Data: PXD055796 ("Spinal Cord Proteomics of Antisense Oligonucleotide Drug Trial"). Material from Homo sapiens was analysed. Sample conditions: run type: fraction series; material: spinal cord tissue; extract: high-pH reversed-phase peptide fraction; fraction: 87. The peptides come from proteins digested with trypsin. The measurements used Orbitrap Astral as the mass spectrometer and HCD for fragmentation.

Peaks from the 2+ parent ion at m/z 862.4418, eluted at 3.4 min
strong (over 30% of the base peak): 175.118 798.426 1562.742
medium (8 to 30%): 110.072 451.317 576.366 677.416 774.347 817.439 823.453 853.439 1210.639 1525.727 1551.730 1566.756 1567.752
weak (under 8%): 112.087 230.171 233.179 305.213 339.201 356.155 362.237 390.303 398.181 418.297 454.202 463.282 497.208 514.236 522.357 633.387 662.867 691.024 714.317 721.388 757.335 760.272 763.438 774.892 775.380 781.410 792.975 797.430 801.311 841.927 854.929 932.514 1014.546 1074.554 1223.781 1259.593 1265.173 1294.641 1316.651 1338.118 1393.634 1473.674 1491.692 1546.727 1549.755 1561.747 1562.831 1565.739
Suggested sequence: (tmtpro)-GTLTLC(cam)PYHSDR, probability 99%
PTMs: a TMTpro tag on the N-terminus and carbamidomethylation on C6 | Elemental formula: C68[13C]7H119N19[15N]2O23S | Calculated monoisotopic mass: 1722.8684 Da | Precursor error: +0.4 ppm | Share of listed intensity explained: 29% | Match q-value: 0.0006 | Protein: 26S proteasome non-ATPase regulatory subunit 2 (PSMD2, Q13200) | Position in protein: 774-785 | Taxon: Homo sapiens
Peak identities: y_1 at 175.118 | y_6 at 774.347 | imm(H) at 110.072 | b_3 at 576.366 | precursor-18^2+ at 853.439 | b_8 at 1210.639 | b_4 at 677.416 | cleaved tag at 305.213 | y_4-17 at 497.208 | int. PYH at 398.181 | y_4 at 514.236 | b_2 at 463.282 | b_11^2+ at 775.380 | b_6-18 at 932.514 | b_11 at 1549.755 | b_1 at 362.237 | y_6-17 at 757.335 | imm(R-17) at 112.087